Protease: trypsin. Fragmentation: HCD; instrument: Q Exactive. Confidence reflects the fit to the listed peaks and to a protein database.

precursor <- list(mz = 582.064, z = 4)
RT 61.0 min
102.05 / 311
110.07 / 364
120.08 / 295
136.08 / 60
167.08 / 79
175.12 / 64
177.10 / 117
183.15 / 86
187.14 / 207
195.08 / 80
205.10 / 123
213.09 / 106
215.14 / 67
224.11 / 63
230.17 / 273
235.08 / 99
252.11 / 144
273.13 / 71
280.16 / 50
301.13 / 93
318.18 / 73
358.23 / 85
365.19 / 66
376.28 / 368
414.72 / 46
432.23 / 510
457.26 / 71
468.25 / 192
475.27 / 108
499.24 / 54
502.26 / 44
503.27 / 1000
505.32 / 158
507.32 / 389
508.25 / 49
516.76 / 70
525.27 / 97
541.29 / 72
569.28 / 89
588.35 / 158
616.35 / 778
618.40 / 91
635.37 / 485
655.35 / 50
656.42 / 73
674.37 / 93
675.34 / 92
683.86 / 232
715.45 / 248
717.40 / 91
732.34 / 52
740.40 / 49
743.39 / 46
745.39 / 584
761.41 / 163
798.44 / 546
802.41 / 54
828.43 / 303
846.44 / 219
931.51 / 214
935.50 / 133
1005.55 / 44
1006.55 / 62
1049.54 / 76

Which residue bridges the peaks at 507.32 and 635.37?
The residue matching the gap of 128.05 is glutamine (Q), residue mass 128.06.

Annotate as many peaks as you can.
{"376.28": "y_1 +K[TMT6plex]", "507.32": "y_2 +M", "635.37": "y_3 +Q", "798.44": "y_4 +Y", "935.50": "y_5 +H", "468.25": "y_5(2+)", "1049.54": "y_6 +N", "525.27": "y_6(2+)", "655.35": "y_8(2+) +FL", "683.86": "y_9(2+) +G", "740.40": "y_10(2+) +L", "432.23": "b_2 +[TMT6plex]-SD", "503.27": "b_3 +A", "616.35": "b_4 +L", "745.39": "b_5 +E", "846.44": "b_6 +T", "516.76": "y_6-NH3(2+)", "675.34": "y_9-NH3(2+)", "828.43": "b_6-H2O", "475.27": "a_3", "588.35": "a_4", "717.40": "a_5", "177.10": "int(GF-CO)", "187.14": "int(TL-CO)", "205.10": "int(GF)", "215.14": "int(TL)", "224.11": "int(NH-CO)", "252.11": "int(NH)", "273.13": "int(HY-CO)", "301.13": "int(HY)", "318.18": "int(LGF)", "365.19": "int(LNH)", "457.26": "int(LETL)", "102.05": "immonium E", "110.07": "immonium H", "120.08": "immonium F", "136.08": "immonium Y", "230.17": "whole tag"}

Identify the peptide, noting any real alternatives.
1. [TMT6plex]-SDALETLGFLNHYQMK[TMT6plex] [secure]

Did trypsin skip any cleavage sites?
None.

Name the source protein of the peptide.
Heterogeneous nuclear ribonucleoprotein L (HNRNPL, P14866), residues 553 to 568.

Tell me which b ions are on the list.
b2, b3, b4, b5 and b6.

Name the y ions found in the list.
y1, y2, y3, y4, y5, y6, y8, y9 and y10.